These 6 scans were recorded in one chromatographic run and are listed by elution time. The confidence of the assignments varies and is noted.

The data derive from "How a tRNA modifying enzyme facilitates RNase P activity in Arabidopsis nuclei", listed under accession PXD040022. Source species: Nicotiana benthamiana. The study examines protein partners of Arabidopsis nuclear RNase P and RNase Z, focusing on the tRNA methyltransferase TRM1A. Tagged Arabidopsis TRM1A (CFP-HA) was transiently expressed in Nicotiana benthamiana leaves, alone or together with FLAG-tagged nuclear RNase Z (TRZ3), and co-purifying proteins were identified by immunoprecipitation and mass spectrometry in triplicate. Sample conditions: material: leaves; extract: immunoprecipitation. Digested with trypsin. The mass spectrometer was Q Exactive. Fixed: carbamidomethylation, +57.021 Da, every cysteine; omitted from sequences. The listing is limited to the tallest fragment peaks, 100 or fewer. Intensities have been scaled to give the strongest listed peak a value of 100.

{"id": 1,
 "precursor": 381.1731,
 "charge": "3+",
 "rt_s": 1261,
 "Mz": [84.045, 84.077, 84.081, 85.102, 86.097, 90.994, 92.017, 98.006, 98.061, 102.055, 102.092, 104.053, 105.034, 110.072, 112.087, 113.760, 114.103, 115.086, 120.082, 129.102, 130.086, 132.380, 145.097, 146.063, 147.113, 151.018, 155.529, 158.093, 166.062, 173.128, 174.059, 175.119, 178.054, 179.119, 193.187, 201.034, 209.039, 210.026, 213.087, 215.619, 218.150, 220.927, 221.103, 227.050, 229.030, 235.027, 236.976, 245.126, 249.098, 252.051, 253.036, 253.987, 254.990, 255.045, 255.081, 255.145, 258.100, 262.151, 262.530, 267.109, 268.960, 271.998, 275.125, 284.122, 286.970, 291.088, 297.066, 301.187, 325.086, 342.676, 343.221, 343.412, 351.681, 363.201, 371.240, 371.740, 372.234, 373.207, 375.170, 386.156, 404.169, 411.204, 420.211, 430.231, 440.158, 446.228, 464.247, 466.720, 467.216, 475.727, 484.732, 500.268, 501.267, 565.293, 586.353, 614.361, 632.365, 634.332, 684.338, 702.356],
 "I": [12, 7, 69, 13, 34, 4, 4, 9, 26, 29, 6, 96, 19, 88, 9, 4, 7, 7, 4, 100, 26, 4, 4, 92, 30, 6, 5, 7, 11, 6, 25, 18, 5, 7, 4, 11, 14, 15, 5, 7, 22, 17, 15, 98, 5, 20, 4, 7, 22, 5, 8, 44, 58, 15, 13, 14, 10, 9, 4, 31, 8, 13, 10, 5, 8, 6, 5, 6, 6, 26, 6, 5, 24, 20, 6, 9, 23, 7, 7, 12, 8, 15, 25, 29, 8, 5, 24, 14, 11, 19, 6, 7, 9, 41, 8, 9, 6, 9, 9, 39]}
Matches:
1) [+42.0106]-MEHHTTTSR | 99%
Ions assigned:
84.045 Imm-E-18
102.055 Imm-E
104.053 Imm-M
110.072 Imm-H
112.087 Imm-R-17
146.063 a1
158.093 y1-17
174.059 b1
175.119 y1
245.126 y2-17
262.151 y2
342.676 y6-18(2+)
351.681 y6(2+)
363.201 y3
375.170 prec-18(3+)
386.156 EHH-18 internal
404.169 EHH internal
411.204 y7-18(2+)
420.211 y7(2+)
440.158 b3
464.247 y4
475.727 y8-18(2+)
484.732 y8(2+)
565.293 y5
684.338 y6-18
702.356 y6

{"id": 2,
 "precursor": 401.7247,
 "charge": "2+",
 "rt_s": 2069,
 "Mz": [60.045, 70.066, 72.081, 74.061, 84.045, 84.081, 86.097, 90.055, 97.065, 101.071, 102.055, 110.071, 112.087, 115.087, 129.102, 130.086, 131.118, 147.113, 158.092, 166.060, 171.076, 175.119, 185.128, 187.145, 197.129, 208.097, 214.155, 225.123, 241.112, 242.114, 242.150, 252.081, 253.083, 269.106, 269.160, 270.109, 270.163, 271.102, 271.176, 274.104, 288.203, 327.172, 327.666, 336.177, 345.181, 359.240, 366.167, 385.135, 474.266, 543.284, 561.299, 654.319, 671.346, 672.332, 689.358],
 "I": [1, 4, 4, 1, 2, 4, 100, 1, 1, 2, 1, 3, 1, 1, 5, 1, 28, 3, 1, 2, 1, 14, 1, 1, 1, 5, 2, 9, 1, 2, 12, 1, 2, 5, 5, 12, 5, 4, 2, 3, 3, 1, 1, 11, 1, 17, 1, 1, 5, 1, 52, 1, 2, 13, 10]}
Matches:
1) LQSDALR | 99%
Ions assigned:
60.045 Imm-S
84.045 Imm-Q-17
86.097 Imm-L/I
101.071 Imm-Q
112.087 Imm-R-17
158.092 y1-17
175.119 y1
185.128 AL internal
214.155 a2
225.123 b2-17
242.150 b2
271.176 y2-17
274.104 SDA internal
288.203 y2
336.177 y6-18(2+)
345.181 y6(2+)
359.240 y3
474.266 y4
543.284 y5-18
561.299 y5
671.346 y6-18
672.332 y6-17
689.358 y6

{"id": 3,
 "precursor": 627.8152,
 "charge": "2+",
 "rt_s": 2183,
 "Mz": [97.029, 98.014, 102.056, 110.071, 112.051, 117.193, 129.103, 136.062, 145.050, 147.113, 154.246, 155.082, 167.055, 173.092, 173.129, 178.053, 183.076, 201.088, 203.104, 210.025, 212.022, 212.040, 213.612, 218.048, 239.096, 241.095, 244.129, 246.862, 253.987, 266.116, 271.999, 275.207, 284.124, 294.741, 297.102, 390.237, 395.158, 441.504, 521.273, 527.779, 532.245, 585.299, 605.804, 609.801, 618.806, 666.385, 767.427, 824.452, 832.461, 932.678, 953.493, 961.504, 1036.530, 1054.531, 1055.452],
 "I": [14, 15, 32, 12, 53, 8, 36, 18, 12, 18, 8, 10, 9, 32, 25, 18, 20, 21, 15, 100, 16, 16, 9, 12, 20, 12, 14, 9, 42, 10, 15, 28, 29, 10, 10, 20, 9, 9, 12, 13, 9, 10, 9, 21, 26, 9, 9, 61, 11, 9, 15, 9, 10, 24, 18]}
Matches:
1) EATEGTYIDKK | 99%
Ions assigned:
102.056 a1
129.103 y1-18
147.113 y1
173.092 a2
183.076 b2-18
201.088 b2
275.207 y2
284.124 b3-18
390.237 y3
527.779 y9(2+)
618.806 prec-18(2+)
666.385 y5
767.427 y6
824.452 y7
953.493 y8
1036.530 y9-18
1054.531 y9

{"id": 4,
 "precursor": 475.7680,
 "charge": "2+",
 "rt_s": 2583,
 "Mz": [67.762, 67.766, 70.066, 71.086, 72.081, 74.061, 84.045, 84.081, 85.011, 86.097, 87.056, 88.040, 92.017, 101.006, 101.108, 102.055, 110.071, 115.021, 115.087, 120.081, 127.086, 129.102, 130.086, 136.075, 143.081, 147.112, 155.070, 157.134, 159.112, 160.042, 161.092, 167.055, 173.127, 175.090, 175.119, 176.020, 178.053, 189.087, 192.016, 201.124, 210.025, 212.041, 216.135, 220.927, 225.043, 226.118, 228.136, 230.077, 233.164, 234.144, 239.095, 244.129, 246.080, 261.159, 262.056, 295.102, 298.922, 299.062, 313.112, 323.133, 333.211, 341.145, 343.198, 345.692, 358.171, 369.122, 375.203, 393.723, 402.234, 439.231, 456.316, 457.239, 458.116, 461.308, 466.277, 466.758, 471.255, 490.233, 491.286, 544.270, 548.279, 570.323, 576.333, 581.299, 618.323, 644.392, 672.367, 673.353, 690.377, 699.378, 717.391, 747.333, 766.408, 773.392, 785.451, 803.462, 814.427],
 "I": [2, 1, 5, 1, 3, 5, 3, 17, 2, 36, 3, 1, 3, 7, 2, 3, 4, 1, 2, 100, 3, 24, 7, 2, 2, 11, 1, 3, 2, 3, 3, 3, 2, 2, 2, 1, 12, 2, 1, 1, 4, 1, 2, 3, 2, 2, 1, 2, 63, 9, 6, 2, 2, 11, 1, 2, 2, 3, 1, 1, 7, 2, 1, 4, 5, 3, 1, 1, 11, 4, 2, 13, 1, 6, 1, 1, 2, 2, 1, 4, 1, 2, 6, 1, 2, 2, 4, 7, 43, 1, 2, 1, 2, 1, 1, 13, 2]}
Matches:
1) FLNDKVSK | 99%
Ions assigned:
72.081 Imm-V
84.081 Imm-K-17
86.097 Imm-L/I
87.056 Imm-N
88.040 Imm-D
101.108 Imm-K
120.081 Imm-F
129.102 y1-18
130.086 y1-17
147.112 y1
216.135 y2-18
228.136 LN internal
230.077 ND internal
233.164 a2
234.144 y2
244.129 DK internal
261.159 b2
333.211 y3
343.198 DKV internal
345.692 y6(2+)
358.171 b3-17
375.203 b3
393.723 y7-17(2+)
402.234 y7(2+)
457.239 NDKV internal
461.308 y4
466.758 prec-18(2+)
471.255 LNDK internal
490.233 b4
576.333 y5
618.323 b5
672.367 y6-18
673.353 y6-17
690.377 y6
699.378 b6-18
717.391 b6
785.451 y7-18
803.462 y7

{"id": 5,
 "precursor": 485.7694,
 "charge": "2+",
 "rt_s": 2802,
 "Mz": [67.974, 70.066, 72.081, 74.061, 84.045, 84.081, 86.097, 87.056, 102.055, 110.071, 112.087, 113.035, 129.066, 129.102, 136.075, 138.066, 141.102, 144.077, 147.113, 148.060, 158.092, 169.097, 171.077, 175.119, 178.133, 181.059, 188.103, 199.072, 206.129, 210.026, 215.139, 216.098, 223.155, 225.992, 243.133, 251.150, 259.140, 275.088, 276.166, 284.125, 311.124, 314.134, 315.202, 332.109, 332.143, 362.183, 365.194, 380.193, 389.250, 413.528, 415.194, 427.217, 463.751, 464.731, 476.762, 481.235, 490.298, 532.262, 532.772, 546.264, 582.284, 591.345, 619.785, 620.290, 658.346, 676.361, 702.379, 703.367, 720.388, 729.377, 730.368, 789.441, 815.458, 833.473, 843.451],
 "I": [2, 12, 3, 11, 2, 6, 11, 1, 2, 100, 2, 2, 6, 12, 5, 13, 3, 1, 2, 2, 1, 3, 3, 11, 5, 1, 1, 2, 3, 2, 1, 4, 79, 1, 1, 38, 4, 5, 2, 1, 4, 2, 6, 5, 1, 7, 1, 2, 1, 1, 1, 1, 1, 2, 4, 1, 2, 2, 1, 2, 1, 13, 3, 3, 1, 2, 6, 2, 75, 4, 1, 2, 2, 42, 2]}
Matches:
1) HIETTITR | 75%
2) HIETTLTR | 20%
I/L variants: identical fragment masses.
Ions assigned, assuming the first:
74.061 Imm-T
84.045 Imm-E-18
86.097 Imm-L/I
102.055 Imm-E
110.071 Imm-H
112.087 Imm-R-17
158.092 y1-17
175.119 y1
215.139 TI internal
223.155 a2
243.133 IE internal
251.150 b2
259.140 y2-17
276.166 y2
314.134 ETT-18 internal
332.143 ETT internal
362.183 b3-18
380.193 b3
389.250 y3
476.762 prec-18(2+)
481.235 b4
490.298 y4
582.284 b5
591.345 y5
702.379 y6-18
703.367 y6-17
720.388 y6
815.458 y7-18
833.473 y7

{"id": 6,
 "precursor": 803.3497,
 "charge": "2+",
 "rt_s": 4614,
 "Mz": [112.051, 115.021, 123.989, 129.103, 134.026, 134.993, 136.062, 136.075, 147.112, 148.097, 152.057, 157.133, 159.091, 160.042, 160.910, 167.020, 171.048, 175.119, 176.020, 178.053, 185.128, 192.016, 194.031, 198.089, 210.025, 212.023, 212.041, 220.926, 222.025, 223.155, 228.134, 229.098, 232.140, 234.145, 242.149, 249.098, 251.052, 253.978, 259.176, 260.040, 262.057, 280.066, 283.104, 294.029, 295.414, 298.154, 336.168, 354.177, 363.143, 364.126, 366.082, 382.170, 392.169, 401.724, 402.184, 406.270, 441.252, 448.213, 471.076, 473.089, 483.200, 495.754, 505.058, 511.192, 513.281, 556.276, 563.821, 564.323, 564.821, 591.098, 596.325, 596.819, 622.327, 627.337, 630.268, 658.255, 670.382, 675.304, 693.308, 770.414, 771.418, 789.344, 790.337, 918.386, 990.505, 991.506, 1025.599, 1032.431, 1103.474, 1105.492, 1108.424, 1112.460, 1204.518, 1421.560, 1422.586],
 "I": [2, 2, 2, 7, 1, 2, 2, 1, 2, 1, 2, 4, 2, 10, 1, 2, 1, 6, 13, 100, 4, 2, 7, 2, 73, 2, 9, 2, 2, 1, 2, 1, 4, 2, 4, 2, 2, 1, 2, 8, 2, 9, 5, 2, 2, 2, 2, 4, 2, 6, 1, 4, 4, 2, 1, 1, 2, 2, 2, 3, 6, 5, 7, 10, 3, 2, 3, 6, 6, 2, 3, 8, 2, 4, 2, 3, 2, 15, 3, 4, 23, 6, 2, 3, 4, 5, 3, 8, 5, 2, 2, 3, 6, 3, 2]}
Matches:
1) IAGCTANENPWCGR | 90%
Ions assigned:
157.133 a2
159.091 Imm-W
175.119 y1
185.128 b2
232.140 y2
242.149 b3
392.169 y3
402.184 b4
675.304 y5
789.344 y6
918.386 y7
1032.431 y8
1103.474 y9
1204.518 y10
1421.560 y12